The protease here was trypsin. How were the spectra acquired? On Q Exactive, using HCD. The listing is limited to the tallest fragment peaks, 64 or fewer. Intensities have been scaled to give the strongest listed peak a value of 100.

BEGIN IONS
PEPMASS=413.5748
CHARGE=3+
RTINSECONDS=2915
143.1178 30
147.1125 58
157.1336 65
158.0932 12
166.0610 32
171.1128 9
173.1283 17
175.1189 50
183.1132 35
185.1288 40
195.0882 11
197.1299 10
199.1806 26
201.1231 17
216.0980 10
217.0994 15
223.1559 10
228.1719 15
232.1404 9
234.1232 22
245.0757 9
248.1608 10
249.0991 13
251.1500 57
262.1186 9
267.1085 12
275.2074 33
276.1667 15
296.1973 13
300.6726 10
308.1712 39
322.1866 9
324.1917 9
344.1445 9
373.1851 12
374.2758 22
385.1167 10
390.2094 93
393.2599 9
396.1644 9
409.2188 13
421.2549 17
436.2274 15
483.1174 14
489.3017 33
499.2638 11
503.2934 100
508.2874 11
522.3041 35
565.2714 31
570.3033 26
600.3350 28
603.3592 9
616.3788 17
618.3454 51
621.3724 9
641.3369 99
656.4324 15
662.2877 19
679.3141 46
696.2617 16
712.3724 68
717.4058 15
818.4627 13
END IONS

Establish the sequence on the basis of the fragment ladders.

Taking the precursor at m/z 413.5748 with its charge of 3+, we get a neutral mass of 1237.703 Da.

y series, read from the C-terminus, starting from water plus a proton (19.018):
y1 147.1125: +128.0947 = K
y2 275.2074: +128.0949 = K
y3 374.2758: +99.0684 = V
y4 489.3017: +115.0259 = D
y5 618.3454: +129.0437 = E
y7 818.4627: +200.1173 = a gap that could be L/I + S, or T + V
From the final y ion to the whole peptide (MH+): 420.25 = a gap, not read here

b ions in order from the N-terminus, measured from a proton (1.007):
b2 251.1500: +250.1427 = a gap that could be H + L/I
b3 308.1712: +57.0212 = G
b4 421.2549: +113.0837 = L/I
b5 522.3041: +101.0492 = T
b6 621.3724: +99.0683 = V

Partial sequence: [gap 250.1427]GLTVEDVKK. Leu and Ile weigh the same, so both are written L.

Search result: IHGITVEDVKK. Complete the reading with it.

The gap of 250.1427 is IH, calculated 250.143.
Calculated mass 1237.703 Da; observed 1237.703 Da.

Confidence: confident, 99%
Peak labels: {"147.1125": "y1", "223.1559": "a2", "251.1500": "b2", "275.2074": "y2", "300.6726": "y5-H2O^2", "308.1712": "b3", "344.1445": "int(VED)", "374.2758": "y3", "393.2599": "a4", "409.2188": "int(HGIT)", "421.2549": "b4", "489.3017": "y4", "522.3041": "b5", "600.3350": "y5-H2O", "603.3592": "b6-H2O", "618.3454": "y5", "621.3724": "b6", "818.4627": "y7"}